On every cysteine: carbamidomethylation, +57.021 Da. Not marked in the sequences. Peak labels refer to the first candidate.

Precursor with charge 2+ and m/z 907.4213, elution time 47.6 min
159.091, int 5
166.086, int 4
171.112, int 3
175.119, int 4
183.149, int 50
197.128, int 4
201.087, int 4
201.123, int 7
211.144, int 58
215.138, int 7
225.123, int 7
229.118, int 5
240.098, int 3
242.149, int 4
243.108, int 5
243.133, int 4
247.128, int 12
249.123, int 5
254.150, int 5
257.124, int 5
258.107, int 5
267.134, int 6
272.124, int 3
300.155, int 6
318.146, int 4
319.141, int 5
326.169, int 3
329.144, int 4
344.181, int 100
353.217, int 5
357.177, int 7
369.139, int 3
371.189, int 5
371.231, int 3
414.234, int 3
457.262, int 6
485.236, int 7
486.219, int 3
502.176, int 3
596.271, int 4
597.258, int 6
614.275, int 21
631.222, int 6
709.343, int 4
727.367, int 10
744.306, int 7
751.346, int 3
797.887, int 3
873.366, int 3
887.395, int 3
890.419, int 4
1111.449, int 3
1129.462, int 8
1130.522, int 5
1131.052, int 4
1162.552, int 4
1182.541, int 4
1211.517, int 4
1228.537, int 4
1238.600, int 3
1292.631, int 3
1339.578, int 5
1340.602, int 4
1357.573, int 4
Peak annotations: 247.128 y2 | 344.181 y3 | 457.262 y4 | 229.118 b2 | 357.177 b3 | 485.236 b4 | 614.275 b5 | 727.367 b6 | 1129.462 b10 | 1228.537 b11 | 1357.573 b12 | 326.169 y3-H2O | 1182.541 y11-H2O | 596.271 b5-H2O | 597.258 b5-NH3 | 709.343 b6-H2O | 1111.449 b10-H2O | 1211.517 b11-NH3 | 1339.578 b12-H2O | 201.123 a2 | 183.149 int IP-CO | 211.144 int IP | 215.138 int EI-CO | 225.123 int EI-H2O | 240.098 int QE-H2O | 242.149 int LQ | 243.133 int EI | 257.124 int QQ | 258.107 int QE | 272.124 int GDV | 371.189 int QEI | 486.219 int QEID
First choice: DLQQEIDDGDVEIPLD
Certainty: 0.99
Modified residues: none
Calculated mass: 1812.8265 Da
Mass error: +0.8 ppm
Bonds covered: 10 of 15
Measured neutral mass: 1812.828 Da

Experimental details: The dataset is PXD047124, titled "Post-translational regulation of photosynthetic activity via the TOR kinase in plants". Sample organism: Nicotiana benthamiana. Protein digestion was performed with trypsin. Run on Q Exactive, fragmented with HCD.